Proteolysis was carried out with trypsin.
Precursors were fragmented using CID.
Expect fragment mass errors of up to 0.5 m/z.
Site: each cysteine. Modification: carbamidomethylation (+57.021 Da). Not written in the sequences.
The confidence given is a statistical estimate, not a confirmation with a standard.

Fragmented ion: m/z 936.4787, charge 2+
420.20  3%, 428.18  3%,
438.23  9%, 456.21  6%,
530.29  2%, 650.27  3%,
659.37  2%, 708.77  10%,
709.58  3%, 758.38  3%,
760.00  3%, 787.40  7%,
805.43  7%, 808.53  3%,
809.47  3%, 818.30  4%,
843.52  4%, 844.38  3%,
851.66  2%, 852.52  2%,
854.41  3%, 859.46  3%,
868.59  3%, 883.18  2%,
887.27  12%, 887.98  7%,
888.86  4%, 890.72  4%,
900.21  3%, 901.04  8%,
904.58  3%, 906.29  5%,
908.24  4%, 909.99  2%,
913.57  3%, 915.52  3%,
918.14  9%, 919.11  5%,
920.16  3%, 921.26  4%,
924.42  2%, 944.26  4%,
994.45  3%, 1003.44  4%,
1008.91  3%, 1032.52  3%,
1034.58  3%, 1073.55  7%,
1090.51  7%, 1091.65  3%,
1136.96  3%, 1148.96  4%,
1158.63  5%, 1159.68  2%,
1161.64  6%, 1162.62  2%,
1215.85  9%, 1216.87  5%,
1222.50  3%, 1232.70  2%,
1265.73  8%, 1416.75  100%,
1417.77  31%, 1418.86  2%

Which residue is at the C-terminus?
Arginine [R].

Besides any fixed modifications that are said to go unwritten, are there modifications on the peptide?
None.

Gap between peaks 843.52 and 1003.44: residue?
gap=159.92; residue=cysteine (C) with carbamidomethylation; residue mass=160.03

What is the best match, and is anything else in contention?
{"APTSVPSAASCALEEILR": 0.99}

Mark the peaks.
530.29 y4, 659.37 y5, 843.52 y7, 1003.44 y8, 1090.51 y9, 1161.64 y10, 1232.70 y11, 1416.75 y13, 708.77 y13^2+, 456.21 b5, 1073.55 y9-17, 438.23 b5-18, 428.18 a5, 1091.65 y9 isotope, 1162.62 y10 isotope, 1417.77 y13 isotope

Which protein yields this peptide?
Probable hypoxanthine oxidase XdhD (xdhD, Q8XD64), residues 609 to 626.

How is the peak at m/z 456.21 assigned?
Ion b5 is the peak at m/z 456.21: the first 5 residues (APTSV), charge 1+.

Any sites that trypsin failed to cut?
Zero missed sites.

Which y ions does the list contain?
y4, y5, y7, y8, y9, y10, y11 and y13.